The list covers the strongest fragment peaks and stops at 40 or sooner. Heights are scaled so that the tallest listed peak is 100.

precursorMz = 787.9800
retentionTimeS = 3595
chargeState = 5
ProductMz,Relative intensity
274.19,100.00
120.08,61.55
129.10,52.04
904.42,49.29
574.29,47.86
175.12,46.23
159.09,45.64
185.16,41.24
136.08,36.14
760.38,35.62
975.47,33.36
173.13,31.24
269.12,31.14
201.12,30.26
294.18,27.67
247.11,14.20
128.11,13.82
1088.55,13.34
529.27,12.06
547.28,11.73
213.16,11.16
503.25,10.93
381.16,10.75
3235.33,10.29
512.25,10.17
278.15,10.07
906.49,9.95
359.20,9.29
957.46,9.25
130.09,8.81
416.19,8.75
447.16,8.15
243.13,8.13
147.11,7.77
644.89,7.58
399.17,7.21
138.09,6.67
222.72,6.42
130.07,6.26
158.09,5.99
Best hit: DIEVTSSPDDSIGC(cam)LSFSPPTLPGNFLIAGSWANDVR via the M+1 peak
Confidence: speculative, 35%
Competing matches: DIEVTSSPDDSIGC(cam)LSFSPPTLPGN(deam)FLIAGSWANDVR, speculative, 25%
Deamidation and a 13C precursor both add about 1 Da.
Neutral mass: 3934.864 Da (M+1 peak)
Peaks accounted for for the first candidate: y1 175.12, y2 274.19, y4 503.25, y5 574.29, y6 760.38, y8 904.42, y9 975.47, y10 1088.55, y1-NH3 158.09, y9-H2O 957.46, a2 201.12, IE internal 243.13, PGN internal 269.12, PGNF internal 416.19, PGNFL internal 529.27, F immonium 120.08, W immonium 159.09

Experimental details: Derived from Homo sapiens. Digest: trypsin. Tandem mass spectra were obtained by HCD.